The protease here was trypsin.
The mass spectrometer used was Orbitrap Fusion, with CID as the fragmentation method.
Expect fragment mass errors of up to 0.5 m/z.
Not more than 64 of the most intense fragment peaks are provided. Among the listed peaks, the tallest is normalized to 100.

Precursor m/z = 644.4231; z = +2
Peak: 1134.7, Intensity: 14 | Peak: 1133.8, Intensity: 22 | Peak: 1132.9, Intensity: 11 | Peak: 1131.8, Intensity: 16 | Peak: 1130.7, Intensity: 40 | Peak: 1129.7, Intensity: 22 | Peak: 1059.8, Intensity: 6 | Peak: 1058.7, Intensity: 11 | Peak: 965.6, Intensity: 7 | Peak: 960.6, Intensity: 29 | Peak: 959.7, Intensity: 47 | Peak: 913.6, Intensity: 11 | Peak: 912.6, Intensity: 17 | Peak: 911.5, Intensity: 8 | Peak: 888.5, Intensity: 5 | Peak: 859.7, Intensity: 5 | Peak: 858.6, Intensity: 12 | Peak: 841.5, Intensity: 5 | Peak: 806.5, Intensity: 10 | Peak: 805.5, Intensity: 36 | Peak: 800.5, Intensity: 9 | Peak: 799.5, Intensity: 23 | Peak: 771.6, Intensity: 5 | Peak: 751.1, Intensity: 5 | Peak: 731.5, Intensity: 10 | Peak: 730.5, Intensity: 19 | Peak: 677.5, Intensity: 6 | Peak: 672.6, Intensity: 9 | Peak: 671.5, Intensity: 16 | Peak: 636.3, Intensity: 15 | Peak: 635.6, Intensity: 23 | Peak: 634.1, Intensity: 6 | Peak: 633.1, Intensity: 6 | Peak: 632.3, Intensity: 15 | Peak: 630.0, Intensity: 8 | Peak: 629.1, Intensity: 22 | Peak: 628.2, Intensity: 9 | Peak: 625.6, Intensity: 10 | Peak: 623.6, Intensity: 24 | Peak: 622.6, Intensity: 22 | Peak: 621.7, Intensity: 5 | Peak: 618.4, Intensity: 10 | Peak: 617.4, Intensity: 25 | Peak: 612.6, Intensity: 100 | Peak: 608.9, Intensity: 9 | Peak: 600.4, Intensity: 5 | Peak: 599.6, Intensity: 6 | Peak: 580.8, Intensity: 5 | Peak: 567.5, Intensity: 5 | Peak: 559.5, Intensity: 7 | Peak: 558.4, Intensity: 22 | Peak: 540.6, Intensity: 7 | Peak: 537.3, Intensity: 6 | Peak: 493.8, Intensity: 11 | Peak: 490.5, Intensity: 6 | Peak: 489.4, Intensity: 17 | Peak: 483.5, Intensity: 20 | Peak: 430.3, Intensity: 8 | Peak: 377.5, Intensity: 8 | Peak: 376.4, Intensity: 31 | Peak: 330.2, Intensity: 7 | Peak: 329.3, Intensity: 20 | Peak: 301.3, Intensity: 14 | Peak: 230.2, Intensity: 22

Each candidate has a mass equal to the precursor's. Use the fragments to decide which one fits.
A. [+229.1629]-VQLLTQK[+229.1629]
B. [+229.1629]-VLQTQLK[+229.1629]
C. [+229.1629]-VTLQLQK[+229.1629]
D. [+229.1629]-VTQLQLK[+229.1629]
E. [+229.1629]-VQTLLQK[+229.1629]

D = [+229.1629]-VTQLQLK[+229.1629].

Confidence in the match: confident
What each peak is:
301.3,a1
329.3,b1
376.4,y1
377.5,y1+i
430.3,b2
489.4,y2
490.5,y2+i
558.4,b3
559.5,b3+i
599.6,y3-18
617.4,y3
618.4,y3+i
635.6,parent-18^2
671.5,b4
672.6,b4+i
730.5,y4
731.5,y4+i
771.6,a5
799.5,b5
800.5,b5+i
841.5,y5-17
858.6,y5
859.7,y5+i
912.6,b6
913.6,b6+i
959.7,y6
960.6,y6+i